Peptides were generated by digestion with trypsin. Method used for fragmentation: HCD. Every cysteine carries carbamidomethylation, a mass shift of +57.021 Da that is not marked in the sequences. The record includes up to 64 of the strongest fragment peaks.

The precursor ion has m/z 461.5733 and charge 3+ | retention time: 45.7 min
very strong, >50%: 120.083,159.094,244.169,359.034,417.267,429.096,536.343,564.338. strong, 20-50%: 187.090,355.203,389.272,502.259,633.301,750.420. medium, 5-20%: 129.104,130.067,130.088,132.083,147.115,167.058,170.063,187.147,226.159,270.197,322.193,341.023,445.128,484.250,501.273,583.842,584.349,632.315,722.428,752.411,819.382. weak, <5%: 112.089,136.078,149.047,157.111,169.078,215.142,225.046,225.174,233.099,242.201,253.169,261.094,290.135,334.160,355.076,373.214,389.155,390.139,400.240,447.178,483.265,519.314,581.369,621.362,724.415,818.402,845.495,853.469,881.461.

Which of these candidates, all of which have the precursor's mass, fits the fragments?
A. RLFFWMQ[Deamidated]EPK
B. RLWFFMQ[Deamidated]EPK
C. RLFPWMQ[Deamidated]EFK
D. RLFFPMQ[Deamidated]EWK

It's A: RLFFWMQ[Deamidated]EPK. Matched fragment ions of the b and y series: 11 for A, 8 for B, 3 for C and 5 for D.

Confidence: secure
Identified fragments: 147.115 y1 +K, 244.169 y2 +P, 373.214 y3 +E, 502.259 y4 +Q[Deamidated], 633.301 y5 +M, 819.382 y6 +W, 270.197 b2 +RL, 417.267 b3 +F, 564.338 b4 +F, 750.420 b5 +W, 881.461 b6 +M, 129.104 y1-18, 130.088 y1-17, 226.159 y2-18, 355.203 y3-18, 484.250 y4-18, 253.169 b2-17, 400.240 b3-17, 242.201 a2, 389.272 a3, 536.343 a4, 722.428 a5, 853.469 a6, 233.099 int MQ[Deamidated]-28, 261.094 int MQ[Deamidated], 334.160 int FW, 390.139 int MQ[Deamidated]E, 447.178 int WMQ[Deamidated], 112.089 immonium R-17, 120.083 immonium F, 159.094 immonium W